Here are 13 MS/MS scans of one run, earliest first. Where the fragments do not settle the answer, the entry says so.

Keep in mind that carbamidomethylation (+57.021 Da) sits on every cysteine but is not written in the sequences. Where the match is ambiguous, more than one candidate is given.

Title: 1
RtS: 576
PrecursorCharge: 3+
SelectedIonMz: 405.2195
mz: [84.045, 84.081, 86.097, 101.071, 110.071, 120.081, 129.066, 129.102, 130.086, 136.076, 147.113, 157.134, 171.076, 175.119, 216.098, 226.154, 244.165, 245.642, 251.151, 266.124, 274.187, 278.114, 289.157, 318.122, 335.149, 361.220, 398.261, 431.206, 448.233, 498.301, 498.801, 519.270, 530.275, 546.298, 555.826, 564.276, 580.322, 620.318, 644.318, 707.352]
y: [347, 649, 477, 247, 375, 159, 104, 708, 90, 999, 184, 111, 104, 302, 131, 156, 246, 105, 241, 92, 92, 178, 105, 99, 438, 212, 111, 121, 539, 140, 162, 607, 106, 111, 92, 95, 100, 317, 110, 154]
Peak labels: 175.119 y1 +R, 335.149 y2 +C, 448.233 y3 +I, 519.270 y4 +A, 620.318 y5 +T, 707.352 y6 +S, 318.122 y2-NH3, 431.206 y3-NH3, 245.642 b4-NH3²⁺, 289.157 b5-NH3²⁺, 84.045 imm Q-NH3, 84.081 imm K-NH3, 86.097 imm L/I, 101.071 imm Q, 110.071 imm H
Putative IDs:
- KIHQSTAICR (near certain, 99%)

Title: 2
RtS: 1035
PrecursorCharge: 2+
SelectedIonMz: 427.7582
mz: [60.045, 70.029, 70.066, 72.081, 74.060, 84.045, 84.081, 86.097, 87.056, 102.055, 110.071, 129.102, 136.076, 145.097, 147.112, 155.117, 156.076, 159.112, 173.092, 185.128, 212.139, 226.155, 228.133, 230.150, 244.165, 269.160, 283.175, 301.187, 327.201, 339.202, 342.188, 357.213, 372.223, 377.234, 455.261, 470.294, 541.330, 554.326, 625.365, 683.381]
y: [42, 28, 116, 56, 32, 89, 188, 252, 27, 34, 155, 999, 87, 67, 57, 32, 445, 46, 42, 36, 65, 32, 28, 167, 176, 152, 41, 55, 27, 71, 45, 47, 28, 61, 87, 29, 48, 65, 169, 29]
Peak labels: 156.076 y1 +H, 269.160 y2 +L, 455.261 y4 +SV, 228.133 y4²⁺, 554.326 y5 +V, 625.365 y6 +A, 377.234 y7²⁺ +K, 230.150 b2 +TK, 301.187 b3 +A, 212.139 b2-H2O, 283.175 b3-H2O, 74.060 a1, 357.213 internal AVSV, 60.045 imm S, 72.081 imm V, 84.081 imm K-NH3, 86.097 imm L/I, 110.071 imm H
Putative IDs:
- TKAVSVLH (near certain, 99%)

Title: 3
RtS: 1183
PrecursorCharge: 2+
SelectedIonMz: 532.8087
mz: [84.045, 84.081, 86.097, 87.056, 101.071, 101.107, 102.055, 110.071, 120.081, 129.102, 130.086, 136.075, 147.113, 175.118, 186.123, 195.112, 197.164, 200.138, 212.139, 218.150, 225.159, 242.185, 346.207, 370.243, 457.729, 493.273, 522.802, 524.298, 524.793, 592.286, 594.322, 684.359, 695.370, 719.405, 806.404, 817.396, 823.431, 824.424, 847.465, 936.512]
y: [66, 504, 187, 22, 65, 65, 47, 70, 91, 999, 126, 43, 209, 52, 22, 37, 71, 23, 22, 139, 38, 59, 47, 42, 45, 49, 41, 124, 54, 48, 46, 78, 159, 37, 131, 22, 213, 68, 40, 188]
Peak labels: 147.113 y1 +K, 218.150 y2 +A, 346.207 y3 +Q, 493.273 y4 +F, 594.322 y5 +T, 695.370 y6 +T, 823.431 y7 +Q, 936.512 y8 +L, 242.185 b2 +KL, 370.243 b3 +Q, 719.405 b6 +TTF, 847.465 b7 +Q, 129.102 y1-H2O, 130.086 y1-NH3, 200.138 y2-H2O, 806.404 y7-NH3, 225.159 b2-NH3, 101.107 a1, 524.298 parent-NH3²⁺, 84.045 imm Q-NH3, 84.081 imm K-NH3, 86.097 imm L/I, 101.071 imm Q, 120.081 imm F
Putative IDs:
- KLQTTFQAK (near certain, 99%)

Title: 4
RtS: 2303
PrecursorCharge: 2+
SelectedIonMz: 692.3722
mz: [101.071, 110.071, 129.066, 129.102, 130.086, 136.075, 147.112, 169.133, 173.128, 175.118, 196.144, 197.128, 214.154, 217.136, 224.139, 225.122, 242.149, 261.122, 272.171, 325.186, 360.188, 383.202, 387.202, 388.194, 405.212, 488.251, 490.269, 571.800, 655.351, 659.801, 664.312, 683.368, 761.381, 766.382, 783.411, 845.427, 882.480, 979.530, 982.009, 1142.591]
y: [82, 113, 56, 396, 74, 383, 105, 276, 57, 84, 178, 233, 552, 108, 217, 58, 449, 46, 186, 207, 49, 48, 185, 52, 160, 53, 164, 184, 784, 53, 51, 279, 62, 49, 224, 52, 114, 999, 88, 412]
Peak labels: 175.118 y1 +R, 272.171 y2 +P, 655.351 y6, 783.411 y7 +Q, 882.480 y8 +V, 979.530 y9 +P, 490.269 y9²⁺, 1142.591 y10 +Y, 571.800 y10²⁺, 242.149 b2 +QI, 405.212 b3 +Y, 383.202 y3-NH3, 766.382 y7-NH3, 224.139 b2-H2O, 225.122 b2-NH3, 387.202 b3-H2O, 101.071 a1, 214.154 a2, 683.368 parent-H2O²⁺, 169.133 internal PV-CO, 197.128 internal PV, 261.122 internal YP, 325.186 internal PVQ, 360.188 internal YPV, 488.251 internal YPVQ, 136.075 imm Y
Putative IDs:
- QIYPVQPGTQPR (near certain, 99%)

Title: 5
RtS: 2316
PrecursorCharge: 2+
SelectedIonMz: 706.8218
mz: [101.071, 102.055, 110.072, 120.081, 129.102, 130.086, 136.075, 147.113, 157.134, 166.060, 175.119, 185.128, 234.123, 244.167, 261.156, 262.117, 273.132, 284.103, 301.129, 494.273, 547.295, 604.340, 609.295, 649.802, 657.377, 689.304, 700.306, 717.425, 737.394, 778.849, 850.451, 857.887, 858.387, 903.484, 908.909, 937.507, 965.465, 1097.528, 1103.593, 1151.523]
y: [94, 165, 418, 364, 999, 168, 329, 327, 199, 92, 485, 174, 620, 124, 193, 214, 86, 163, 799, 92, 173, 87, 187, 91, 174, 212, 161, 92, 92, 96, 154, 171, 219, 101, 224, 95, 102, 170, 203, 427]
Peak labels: 147.113 y1 +K, 850.451 y7, 965.465 y8 +D, 1151.523 y10 +GE, 649.802 y11²⁺ +F, 262.117 b2 +NF, 129.102 y1-H2O, 130.086 y1-NH3, 301.129 b3-H2O, 234.123 a2, 102.055 imm E, 120.081 imm F
Putative IDs:
- NFGEDMTDDKLK (very likely, 90%)

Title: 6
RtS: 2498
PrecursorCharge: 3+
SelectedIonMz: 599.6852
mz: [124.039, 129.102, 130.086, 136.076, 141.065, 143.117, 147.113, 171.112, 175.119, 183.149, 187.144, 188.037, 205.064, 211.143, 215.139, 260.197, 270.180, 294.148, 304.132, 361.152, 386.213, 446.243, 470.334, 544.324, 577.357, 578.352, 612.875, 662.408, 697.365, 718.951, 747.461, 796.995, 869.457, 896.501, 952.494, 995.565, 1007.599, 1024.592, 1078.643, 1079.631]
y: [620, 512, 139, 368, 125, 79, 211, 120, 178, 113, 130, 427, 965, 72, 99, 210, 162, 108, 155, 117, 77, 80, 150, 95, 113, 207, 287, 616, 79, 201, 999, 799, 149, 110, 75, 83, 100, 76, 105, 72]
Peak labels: 147.113 y1 +K, 260.197 y2 +L, 187.144 y3²⁺ +I, 470.334 y4 +P, 577.357 y11²⁺, 612.875 y12²⁺ +A, 662.408 y13²⁺ +V, 718.951 y14²⁺ +I, 747.461 y15²⁺ +G, 796.995 y16²⁺ +V, 205.064 b2 +GM(ox), 304.132 b3 +V, 361.152 b4 +G, 129.102 y1-H2O, 130.086 y1-NH3, 141.065 b2-CH4SO, 578.352 parent-CH4SO³⁺, 143.117 internal GI-CO, 171.112 internal GI, 183.149 internal PI-CO, 211.143 internal PI, 270.180 internal VGI
Putative IDs:
- GM(ox)VGIVAGGGRIDKPILK (near certain, 99%)

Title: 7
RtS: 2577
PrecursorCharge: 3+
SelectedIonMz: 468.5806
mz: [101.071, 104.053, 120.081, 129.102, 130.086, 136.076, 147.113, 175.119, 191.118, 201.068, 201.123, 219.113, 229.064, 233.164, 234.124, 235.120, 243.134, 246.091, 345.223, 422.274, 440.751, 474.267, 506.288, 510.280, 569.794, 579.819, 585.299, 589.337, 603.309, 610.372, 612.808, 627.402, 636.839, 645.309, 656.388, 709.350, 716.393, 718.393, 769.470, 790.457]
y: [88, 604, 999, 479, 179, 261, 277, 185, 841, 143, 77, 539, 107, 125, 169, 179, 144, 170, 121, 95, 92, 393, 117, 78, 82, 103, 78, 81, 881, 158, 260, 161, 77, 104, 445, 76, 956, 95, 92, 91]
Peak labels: 147.113 y1 +K, 422.274 y3 +FK, 656.388 y5 +PH, 769.470 y6 +L, 506.288 y8²⁺ +NQ, 579.819 y9²⁺ +F, 636.839 y10²⁺ +N, 246.091 b2 +MN, 129.102 y1-H2O, 130.086 y1-NH3, 440.751 y7-NH3²⁺, 229.064 b2-NH3, 510.280 internal PHFK, 101.071 imm Q, 104.053 imm M, 120.081 imm F
Putative IDs:
- MNFNQLPHFKK (near certain, 99%)
Likely interfering peptide: AFIEEAVR (2+), giving 175.119 y1, 219.113 b2, 345.223 y3, 474.267 y4, 603.309 y5, 716.393 y6

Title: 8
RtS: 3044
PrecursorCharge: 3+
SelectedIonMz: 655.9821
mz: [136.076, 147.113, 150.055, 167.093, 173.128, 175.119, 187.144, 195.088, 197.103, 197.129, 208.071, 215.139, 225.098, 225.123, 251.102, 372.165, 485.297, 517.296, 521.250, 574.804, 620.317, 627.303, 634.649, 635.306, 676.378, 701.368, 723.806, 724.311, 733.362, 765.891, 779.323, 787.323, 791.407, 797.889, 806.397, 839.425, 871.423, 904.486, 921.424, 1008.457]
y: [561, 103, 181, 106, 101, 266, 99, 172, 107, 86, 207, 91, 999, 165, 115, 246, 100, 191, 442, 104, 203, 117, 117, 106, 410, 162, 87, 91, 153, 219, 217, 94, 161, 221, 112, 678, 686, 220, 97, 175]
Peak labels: 175.119 y1 +R, 517.296 y8²⁺, 574.804 y9²⁺ +D, 733.362 y12²⁺ +TTD, 797.889 y13²⁺ +E, 871.423 y14²⁺ +F, 225.098 b2 +SH, 372.165 b3 +F, 485.297 y8-CH4SO²⁺, 701.368 y12-CH4SO²⁺, 765.891 y13-CH4SO²⁺, 839.425 y14-CH4SO²⁺, 197.103 a2, 634.649 parent-CH4SO³⁺
Putative IDs:
- SHFETTDDVETIIM(ox)RR (very likely, 90%)

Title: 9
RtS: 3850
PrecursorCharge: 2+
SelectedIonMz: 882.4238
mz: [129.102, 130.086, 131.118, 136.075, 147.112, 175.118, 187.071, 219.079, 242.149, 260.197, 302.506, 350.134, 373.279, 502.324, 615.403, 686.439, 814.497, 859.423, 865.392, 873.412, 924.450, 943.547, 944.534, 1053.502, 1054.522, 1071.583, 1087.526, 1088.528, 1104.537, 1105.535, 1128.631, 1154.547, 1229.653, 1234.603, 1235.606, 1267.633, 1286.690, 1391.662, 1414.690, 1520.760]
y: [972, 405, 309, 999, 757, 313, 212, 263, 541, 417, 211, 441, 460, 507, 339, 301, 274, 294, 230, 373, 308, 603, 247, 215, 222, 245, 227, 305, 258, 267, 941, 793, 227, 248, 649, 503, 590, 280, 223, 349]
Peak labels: 147.112 y1 +K, 260.197 y2 +L, 373.279 y3 +L, 502.324 y4 +E, 615.403 y5 +L, 686.439 y6 +A, 814.497 y7 +Q, 943.547 y8 +E, 1128.631 y10 +GQ, 1229.653 y11 +T, 1286.690 y12 +G, 219.079 b2 +MS, 129.102 y1-H2O, 130.086 y1-NH3, 873.412 parent-H2O²⁺
Putative IDs:
- MSSGDGTGQEQALELLK (near certain, 99%)

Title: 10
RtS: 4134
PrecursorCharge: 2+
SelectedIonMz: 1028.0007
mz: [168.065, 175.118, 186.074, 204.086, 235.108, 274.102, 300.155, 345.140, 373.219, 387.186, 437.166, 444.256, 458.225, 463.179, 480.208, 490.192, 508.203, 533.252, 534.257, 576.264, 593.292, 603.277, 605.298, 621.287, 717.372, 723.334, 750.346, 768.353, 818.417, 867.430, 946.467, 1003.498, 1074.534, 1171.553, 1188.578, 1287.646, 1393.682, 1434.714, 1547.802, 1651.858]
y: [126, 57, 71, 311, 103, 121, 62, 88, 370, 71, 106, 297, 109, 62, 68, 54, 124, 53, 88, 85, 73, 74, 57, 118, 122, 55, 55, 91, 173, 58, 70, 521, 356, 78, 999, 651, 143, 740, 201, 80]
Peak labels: 175.118 y1 +R, 373.219 y3 +PT, 444.256 y4 +A, 717.372 y6 +CI, 818.417 y7 +T, 1003.498 y9 +GQ, 1074.534 y10 +A, 1188.578 y11 +N, 1287.646 y12 +V, 1434.714 y13 +F, 1547.802 y14 +L, 235.108 b2 +YA, 437.166 b4 +SD, 508.203 b5 +A, 621.287 b6 +L, 768.353 b7 +F, 867.430 b8 +V, 1171.553 y11-NH3, 490.192 b5-H2O, 603.277 b6-H2O, 750.346 b7-H2O, 480.208 a5, 593.292 a6, 274.102 internal ASD, 300.155 internal DAL, 345.140 internal ASDA, 387.186 internal SDAL
Putative IDs:
- YASDALFVNAGQTCIAPTR (near certain, 99%)

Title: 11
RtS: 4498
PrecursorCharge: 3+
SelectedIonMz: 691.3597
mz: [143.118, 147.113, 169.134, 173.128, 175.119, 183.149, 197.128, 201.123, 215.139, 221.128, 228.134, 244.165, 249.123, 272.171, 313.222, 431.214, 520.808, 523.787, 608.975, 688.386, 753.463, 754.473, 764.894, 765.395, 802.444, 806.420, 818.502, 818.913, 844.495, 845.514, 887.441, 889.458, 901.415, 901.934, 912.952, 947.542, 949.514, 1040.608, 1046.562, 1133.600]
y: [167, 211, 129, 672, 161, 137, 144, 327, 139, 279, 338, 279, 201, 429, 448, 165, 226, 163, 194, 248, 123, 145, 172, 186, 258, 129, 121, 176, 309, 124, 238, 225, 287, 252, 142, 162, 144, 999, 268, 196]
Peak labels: 147.113 y1 +K, 818.502 y6, 947.542 y7 +E, 764.894 y12²⁺, 765.395 y12²⁺ isotope
Putative IDs:
- SASQGLPYSAYEPLWFKK (toss-up, 60%)

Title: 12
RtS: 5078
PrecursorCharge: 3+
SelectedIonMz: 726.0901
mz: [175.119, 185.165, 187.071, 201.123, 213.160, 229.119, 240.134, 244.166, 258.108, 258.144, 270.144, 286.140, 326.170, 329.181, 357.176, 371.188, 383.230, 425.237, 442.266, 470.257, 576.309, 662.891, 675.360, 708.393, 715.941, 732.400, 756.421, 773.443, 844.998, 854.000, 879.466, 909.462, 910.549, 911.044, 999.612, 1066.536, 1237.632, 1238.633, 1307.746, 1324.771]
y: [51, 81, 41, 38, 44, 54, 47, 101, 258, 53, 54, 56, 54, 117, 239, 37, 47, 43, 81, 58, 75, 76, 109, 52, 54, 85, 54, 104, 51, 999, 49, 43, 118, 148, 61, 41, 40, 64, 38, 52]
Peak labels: 175.119 y1 +R, 773.443 y6, 999.612 y8 +LI, 1324.771 y11 +PLD, 662.891 y11²⁺, 854.000 y15²⁺, 910.549 y16²⁺ +I, 258.108 b3 +AGE, 357.176 b4 +V, 470.257 b5 +I, 756.421 y6-NH3, 1307.746 y11-NH3, 844.998 y15-H2O²⁺, 329.181 a4, 442.266 a5, 185.165 internal VI-CO, 187.071 internal GE, 201.123 internal EV-CO, 213.160 internal VI, 229.119 internal EV, 270.144 internal PTA, 286.140 internal GEV, 326.170 internal PLD, 383.230 internal IPTA, 911.044 y16²⁺ isotope
Putative IDs:
- AGEVIPTALPLDLIPPTFRR (very likely, 90%)

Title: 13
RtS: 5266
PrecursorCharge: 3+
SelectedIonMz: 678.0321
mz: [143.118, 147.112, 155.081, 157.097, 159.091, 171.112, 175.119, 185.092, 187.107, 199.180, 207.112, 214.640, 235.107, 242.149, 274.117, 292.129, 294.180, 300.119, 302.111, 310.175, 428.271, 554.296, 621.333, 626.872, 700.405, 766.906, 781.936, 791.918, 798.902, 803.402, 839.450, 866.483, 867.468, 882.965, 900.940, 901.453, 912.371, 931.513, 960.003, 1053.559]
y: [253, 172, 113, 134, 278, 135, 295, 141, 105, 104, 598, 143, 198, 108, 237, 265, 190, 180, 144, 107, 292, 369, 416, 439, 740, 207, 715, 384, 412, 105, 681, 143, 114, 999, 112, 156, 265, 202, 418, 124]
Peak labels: 175.119 y1 +R, 428.271 y3 +RP, 214.640 y3²⁺, 626.872 y11²⁺, 700.405 y12²⁺ +F, 781.936 y13²⁺ +Y, 839.450 y14²⁺ +D, 882.965 y15²⁺ +S, 621.333 y16³⁺ +P, 960.003 y17²⁺ +G, 171.112 b2 +LG, 143.118 a2, 155.081 internal GP, 157.097 internal PS-CO, 185.092 internal PS, 300.119 internal PSD
Putative IDs:
- LGPSDYFGEIALLLDRPR (near certain, 99%)

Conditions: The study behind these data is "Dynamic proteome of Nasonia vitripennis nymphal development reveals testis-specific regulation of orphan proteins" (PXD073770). Sample source (organism): Nasonia vitripennis. Enzyme: trypsin. Instrument of acquisition: Q Exactive HF.